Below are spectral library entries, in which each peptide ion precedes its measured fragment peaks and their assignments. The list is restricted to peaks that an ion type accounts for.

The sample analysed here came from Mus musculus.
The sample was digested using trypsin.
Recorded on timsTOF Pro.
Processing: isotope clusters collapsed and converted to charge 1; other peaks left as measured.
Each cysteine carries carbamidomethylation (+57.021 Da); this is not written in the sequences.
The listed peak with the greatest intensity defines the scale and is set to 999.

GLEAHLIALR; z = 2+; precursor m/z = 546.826
<peaks>
    359.2375 <165> "y3"
    472.3244 <281> "y4"
    508.2415 <180> "b5"
    537.8260 <152> "precursor-H2O++"
    585.4044 <999> "y5"
    722.4585 <641> "y6"
    793.5054 <249> "y7"
    805.4476 <199> "b8"
    922.5400 <439> "y8"
</peaks>
Probability correct: 99%